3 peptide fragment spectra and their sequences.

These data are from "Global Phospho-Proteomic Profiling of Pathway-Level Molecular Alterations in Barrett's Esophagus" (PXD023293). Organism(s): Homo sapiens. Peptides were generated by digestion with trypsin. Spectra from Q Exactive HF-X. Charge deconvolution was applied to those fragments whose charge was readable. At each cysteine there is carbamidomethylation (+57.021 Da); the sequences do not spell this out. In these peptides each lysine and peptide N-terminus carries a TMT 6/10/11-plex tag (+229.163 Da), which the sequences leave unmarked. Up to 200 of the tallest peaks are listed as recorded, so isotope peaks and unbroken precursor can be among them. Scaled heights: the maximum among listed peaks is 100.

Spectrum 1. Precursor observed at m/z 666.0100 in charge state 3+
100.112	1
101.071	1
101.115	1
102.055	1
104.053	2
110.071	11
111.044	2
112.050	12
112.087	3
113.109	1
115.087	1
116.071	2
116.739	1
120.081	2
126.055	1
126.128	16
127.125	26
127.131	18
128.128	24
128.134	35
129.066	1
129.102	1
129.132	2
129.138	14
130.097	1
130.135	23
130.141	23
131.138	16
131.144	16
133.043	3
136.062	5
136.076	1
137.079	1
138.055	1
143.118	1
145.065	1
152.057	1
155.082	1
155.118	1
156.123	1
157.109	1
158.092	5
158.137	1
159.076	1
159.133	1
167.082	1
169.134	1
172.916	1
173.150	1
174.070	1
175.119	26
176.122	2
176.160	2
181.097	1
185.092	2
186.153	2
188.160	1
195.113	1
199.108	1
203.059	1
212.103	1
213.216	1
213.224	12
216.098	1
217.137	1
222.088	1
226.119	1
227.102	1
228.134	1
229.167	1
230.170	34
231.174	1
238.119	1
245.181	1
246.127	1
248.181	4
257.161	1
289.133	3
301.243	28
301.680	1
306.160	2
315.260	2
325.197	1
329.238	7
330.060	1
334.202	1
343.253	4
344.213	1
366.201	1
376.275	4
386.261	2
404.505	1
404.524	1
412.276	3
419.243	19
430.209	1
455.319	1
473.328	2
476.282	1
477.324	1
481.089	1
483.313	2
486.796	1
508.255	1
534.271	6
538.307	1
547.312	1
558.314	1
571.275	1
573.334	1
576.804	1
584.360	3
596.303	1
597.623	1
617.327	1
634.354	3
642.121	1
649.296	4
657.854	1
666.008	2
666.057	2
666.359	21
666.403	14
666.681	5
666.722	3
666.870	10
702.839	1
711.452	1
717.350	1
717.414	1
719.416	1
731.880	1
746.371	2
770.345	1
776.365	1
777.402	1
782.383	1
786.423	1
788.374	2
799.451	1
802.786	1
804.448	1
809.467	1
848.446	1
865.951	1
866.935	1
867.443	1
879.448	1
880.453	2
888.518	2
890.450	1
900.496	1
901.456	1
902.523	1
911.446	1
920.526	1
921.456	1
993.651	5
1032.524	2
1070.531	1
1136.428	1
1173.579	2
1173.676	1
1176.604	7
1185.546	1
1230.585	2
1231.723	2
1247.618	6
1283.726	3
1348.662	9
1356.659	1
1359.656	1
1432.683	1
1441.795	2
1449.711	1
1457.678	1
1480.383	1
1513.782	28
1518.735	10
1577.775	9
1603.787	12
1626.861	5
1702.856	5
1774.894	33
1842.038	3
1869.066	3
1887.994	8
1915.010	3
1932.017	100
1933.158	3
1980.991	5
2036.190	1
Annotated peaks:
104.053,M immonium
112.087,R-17 immonium
126.128,reporter
127.125,reporter
127.131,reporter
128.128,reporter
128.134,reporter
129.132,reporter
129.138,reporter
130.135,reporter
130.141,reporter
131.138,reporter
131.144,reporter
157.109,y1-18
158.092,y1-17
175.119,y1
176.122,y1 13C
216.098,int. TGG
230.170,whole tag
231.174,whole tag 13C
289.133,y2-17
301.243,a1
306.160,y2
329.238,b1
412.276,b2-64
419.243,y3
483.313,b3-64
508.255,y8-17(2+)
534.271,y4
547.312,b3
584.360,b4-64
649.296,y5
666.008,precursor(3+)
731.880,b12(2+)
788.374,y6-17
799.451,b7-64
900.496,b8-64
901.456,y7-17
1032.524,y8
1230.585,y11-17
1247.618,y11
1283.726,b11-64
1348.662,y12
1432.683,y13-17
1449.711,y13
1513.782,b13-64
1577.775,b13
1603.787,y15-64
1626.861,b14-64
Proposed peptide: VM[Oxidation]ATTGGTNLRDDIMR, 99%
Modified residues: oxidation on M2
Molecular formula: C78[13C]4H143N24[15N]O28S2
Bond coverage: 10 of 15

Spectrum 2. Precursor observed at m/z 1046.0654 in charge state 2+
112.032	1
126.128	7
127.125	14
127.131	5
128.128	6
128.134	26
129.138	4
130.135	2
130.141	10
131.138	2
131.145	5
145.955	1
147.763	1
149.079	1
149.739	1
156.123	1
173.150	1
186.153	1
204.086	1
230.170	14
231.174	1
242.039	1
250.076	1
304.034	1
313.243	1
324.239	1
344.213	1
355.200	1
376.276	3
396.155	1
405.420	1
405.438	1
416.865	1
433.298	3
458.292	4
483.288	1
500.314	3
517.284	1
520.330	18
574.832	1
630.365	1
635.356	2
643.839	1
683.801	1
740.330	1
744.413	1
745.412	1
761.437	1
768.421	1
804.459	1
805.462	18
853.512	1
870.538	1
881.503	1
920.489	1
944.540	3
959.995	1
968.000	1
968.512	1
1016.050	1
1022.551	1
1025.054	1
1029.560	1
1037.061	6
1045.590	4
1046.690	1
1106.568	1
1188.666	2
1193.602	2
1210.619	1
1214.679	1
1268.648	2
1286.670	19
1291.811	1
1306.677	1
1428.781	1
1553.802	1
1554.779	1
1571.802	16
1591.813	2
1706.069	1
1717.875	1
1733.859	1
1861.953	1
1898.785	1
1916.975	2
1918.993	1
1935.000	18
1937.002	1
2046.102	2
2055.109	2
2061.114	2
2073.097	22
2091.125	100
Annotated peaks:
126.128,reporter
127.125,reporter
127.131,reporter
128.128,reporter
128.134,reporter
129.138,reporter
130.135,reporter
130.141,reporter
131.138,reporter
131.145,reporter
230.170,whole tag
231.174,whole tag 13C
344.213,b1
376.276,y1
433.298,y2
483.288,b2-17
500.314,b2
520.330,y3
635.356,y4
643.839,b9(2+)
768.421,b5-17
805.462,y6
881.503,b6-17
920.489,y7
1037.061,precursor-18(2+)
1106.568,y8
1193.602,y9
1268.648,b9-18
1286.670,b9
1306.677,y10
1553.802,b12-18
1554.779,b12-17
1571.802,b12
1591.813,y13
2091.125,precursor
Proposed peptide: NRPTSISWDGLDSGK, 99%
Modified residues: only the fixed ones
Molecular formula: C85[13C]8H149N23[15N]2O29
Bond coverage: 11 of 14

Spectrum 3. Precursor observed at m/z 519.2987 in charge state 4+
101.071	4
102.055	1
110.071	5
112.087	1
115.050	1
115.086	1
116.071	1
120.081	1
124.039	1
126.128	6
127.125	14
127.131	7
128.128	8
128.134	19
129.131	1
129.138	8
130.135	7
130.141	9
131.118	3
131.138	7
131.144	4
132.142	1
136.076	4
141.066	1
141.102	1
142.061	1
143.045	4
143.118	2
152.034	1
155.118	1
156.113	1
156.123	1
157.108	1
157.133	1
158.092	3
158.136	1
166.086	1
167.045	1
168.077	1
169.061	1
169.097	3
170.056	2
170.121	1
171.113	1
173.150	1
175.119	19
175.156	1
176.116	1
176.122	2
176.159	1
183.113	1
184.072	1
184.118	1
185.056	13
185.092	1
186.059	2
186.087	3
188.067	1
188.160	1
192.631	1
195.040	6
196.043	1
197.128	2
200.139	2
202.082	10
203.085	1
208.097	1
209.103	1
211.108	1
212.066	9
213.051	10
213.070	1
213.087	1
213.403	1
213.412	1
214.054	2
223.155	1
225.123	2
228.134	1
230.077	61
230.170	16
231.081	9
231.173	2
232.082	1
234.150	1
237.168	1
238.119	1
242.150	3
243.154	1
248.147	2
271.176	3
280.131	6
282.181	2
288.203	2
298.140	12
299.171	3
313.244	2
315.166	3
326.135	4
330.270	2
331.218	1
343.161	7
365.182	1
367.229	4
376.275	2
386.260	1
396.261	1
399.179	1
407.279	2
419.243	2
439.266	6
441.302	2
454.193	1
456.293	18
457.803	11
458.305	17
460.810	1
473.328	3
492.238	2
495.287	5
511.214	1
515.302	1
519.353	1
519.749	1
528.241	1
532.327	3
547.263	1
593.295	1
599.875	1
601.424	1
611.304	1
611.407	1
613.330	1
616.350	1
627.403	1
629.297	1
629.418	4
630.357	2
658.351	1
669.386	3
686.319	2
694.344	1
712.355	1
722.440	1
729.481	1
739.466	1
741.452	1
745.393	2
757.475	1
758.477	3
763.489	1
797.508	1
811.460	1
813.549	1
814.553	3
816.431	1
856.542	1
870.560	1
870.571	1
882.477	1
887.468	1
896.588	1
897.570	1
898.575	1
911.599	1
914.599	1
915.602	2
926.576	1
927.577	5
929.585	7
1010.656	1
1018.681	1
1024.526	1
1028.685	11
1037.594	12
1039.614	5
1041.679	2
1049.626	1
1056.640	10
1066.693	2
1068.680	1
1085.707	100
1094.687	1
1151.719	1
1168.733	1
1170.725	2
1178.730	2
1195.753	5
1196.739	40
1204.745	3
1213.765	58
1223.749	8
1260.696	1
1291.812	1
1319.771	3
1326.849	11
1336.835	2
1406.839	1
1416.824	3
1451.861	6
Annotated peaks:
101.071,Q immonium
102.055,E immonium
110.071,H immonium
126.128,reporter
127.125,reporter
127.131,reporter
128.128,reporter
128.134,reporter
129.131,reporter
129.138,reporter
130.135,reporter
130.141,reporter
131.138,reporter
131.144,reporter
132.142,reporter 13C
136.076,Y immonium
230.170,whole tag
231.173,whole tag 13C
248.147,b2(2+)
367.229,b1
376.275,y1
495.287,b2
630.357,a3
658.351,b3
1018.681,y4
1037.594,precursor(2+)
1204.745,y6
1319.771,y7
1416.824,y8
Proposed peptide: HQYPDGEVWKK, 90%
Modified residues: only the fixed ones
Molecular formula: C88[13C]12H151N20[15N]3O24
Bond coverage: 7 of 10